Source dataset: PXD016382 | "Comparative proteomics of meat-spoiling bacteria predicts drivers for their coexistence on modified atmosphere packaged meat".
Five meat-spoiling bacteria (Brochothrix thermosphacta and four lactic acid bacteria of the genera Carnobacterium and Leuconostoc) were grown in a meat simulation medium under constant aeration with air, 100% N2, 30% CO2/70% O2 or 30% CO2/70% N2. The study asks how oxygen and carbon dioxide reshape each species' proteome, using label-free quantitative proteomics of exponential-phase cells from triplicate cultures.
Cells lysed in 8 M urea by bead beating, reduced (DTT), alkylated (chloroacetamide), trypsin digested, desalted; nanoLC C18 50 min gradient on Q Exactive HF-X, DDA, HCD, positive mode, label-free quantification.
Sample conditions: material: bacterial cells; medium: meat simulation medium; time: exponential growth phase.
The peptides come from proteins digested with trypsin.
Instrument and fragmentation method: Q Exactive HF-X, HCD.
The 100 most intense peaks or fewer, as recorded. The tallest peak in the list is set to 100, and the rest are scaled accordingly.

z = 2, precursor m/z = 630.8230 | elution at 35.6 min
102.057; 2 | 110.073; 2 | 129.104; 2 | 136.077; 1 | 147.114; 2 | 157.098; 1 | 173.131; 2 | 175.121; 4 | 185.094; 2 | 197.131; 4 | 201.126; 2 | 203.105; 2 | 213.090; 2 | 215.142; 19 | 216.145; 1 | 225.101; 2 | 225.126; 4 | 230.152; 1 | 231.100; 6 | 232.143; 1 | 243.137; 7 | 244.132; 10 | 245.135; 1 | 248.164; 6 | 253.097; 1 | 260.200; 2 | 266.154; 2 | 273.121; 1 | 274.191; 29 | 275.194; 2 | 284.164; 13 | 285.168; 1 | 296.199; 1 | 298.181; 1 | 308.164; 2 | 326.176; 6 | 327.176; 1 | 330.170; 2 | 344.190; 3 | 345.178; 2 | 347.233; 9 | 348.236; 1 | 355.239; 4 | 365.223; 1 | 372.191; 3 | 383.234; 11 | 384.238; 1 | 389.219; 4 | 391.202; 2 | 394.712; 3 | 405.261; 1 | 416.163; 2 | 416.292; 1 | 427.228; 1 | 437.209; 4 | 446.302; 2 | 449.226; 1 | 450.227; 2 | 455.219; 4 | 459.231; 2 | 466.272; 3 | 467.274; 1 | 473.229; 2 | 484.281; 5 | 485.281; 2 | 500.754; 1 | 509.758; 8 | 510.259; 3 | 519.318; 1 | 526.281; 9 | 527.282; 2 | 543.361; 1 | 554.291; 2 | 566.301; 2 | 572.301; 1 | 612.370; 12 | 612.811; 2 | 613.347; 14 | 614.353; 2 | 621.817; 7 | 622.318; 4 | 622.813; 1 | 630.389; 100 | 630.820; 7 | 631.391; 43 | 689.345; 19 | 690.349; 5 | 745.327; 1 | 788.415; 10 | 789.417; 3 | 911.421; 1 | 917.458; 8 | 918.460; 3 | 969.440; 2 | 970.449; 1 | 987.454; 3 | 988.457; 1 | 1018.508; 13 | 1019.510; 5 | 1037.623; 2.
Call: ELTEVYHDVR
Probability: 99%
Not ruled out: none in contention
Mods: none
Molecular formula: C55H85N15O19
Theoretical neutral mass: 1259.6146 Da
Mass error: +13.3 ppm
Bond coverage: 9 of 9
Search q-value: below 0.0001
Matched peaks: y1 (175.121), y2 (274.191), y3 (389.219), y4 (526.281), y5 (689.345), y5++ (345.178), y6 (788.415), y6++ (394.712), y7 (917.458), y7++ (459.231), y8 (1018.508), y8++ (509.758), y9++ (566.301), b2 (243.137), b3 (344.190), b4 (473.229), b5 (572.301), b8 (987.454), y3-NH3 (372.191), y7-H2O++ (450.227), y8-H2O++ (500.754), b2-H2O (225.126), b3-H2O (326.176), b4-H2O (455.219), b5-H2O (554.291), b8-H2O (969.440), a1 (102.057), a2 (215.142), prec-H2O++ (621.817), prec++ (630.820), int. TE-CO (203.105), int. TE-H2O (213.090), int. HD-CO (225.101), int. TE (231.100), int. HD (253.097), int. TEV (330.170), int. YHD (416.163), imm(H) (110.073), imm(Y) (136.077), a2 isotope (216.145), y2 isotope (275.194), b3-H2O isotope (327.176), y8++ isotope (510.259), y4 isotope (527.282), prec-H2O++ isotope (622.318), y5 isotope (690.349), y6 isotope (789.417), y7 isotope (918.460), b8-H2O isotope (970.449), b8 isotope (988.457), y8 isotope (1019.510)